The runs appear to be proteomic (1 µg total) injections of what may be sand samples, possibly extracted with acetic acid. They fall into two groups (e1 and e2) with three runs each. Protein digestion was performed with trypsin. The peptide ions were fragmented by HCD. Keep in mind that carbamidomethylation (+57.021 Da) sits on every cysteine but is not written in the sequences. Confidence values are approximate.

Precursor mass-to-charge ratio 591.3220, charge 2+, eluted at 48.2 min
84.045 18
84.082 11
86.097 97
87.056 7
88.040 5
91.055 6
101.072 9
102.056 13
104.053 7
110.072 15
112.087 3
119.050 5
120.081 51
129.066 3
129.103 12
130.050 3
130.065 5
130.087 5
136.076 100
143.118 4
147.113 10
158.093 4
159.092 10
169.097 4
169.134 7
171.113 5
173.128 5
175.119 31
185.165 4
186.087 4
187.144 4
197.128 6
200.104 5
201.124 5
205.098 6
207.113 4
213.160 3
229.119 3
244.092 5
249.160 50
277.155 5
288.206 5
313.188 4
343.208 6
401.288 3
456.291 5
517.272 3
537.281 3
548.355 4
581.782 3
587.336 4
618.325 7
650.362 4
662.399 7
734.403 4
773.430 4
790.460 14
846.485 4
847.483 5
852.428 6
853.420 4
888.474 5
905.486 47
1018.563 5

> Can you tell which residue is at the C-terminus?
R (arginine).

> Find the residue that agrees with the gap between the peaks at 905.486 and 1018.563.
Observed difference: 113.077. Matching residue: leucine or isoleucine (L/I). Residue mass: 113.084.

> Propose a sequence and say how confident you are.
YIDQNFILR - 99%

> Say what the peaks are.
175.119 y1
288.206 y2
401.288 y3
548.355 y4
662.399 y5
790.460 y6
905.486 y7
1018.563 y8
277.155 b2
158.093 y1-NH3
773.430 y6-NH3
249.160 a2
201.124 internal ID-CO
229.119 internal ID
244.092 internal DQ
84.045 imm(Q-NH3)
86.097 imm(L/I)
87.056 imm(N)
88.040 imm(D)
101.072 imm(Q)
112.087 imm(R-NH3)
120.081 imm(F)
136.076 imm(Y)

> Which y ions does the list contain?
y1, y2, y3, y4, y5, y6, y7 and y8.

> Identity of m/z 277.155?
Ion: b2. m/z: 277.155. Corresponds to the first 2 residues (YI), charge 1+.